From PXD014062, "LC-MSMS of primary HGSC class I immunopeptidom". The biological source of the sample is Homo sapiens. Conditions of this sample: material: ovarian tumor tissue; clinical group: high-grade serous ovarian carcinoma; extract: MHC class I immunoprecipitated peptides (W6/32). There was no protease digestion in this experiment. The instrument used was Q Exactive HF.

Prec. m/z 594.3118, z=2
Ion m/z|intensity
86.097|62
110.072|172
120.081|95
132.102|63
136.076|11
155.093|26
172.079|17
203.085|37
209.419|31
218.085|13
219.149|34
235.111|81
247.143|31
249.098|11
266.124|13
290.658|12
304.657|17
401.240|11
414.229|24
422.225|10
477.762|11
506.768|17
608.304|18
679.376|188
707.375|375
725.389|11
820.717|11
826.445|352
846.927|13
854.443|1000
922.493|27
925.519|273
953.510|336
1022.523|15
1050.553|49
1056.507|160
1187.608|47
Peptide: HQRWVFVCL
Estimated probability: 99%
Molecular formula: C56H82N16O11S | Calculated mass: 1186.6070 Da | Mass error: +1.7 ppm | Bonds covered: 8 of 8 | Residues whose order the peaks leave open: none
What each peak is: 132.102 y1, 235.111 y2, 922.493 y7, 1050.553 y8, 266.124 b2, 422.225 b3, 608.304 b4, 304.657 b4²⁺, 707.375 b5, 854.443 b6, 953.510 b7, 1056.507 b8, 249.098 b2-NH3, 679.376 a5, 826.445 a6, 925.519 a7, 1187.608 prec, 203.085 int(VC), 219.149 int(VF-CO), 247.143 int(VF), 86.097 immonium L/I, 110.072 immonium H, 120.081 immonium F